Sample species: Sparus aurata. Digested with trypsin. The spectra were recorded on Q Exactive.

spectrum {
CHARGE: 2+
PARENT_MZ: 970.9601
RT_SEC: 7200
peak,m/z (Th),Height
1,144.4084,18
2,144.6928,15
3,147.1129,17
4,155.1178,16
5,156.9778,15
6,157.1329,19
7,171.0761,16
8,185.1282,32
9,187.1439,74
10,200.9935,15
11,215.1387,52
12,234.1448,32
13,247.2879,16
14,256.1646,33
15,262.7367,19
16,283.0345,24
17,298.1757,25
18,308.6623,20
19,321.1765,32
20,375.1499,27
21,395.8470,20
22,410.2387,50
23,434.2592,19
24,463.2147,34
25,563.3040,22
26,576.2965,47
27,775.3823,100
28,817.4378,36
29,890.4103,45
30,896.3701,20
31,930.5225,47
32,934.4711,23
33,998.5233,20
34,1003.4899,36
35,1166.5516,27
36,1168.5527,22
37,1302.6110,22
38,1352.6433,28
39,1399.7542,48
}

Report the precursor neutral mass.
The calculation (m/z − 1.00728) × 2 returns 1939.906 Da.

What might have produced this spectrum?
- TITSADWYLDPDELSSK [99%]

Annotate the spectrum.
y7: 775.3823
a2: 187.1439
b2: 215.1387
y8: 890.4103
y9: 1003.4899
y2: 234.1448
y3: 321.1765
y11: 1352.6433
internal-TSAD: 375.1499
b3-H2O: 298.1757
y5: 563.3040
y4: 434.2592
y1: 147.1129
Probably mixed in: IAAATIGNANILLQIDNSK [z=2] - b2 185.1282, b3 256.1646, y4 463.2147, y5 576.2965, y7 817.4378, y8 930.5225, y13 1399.7542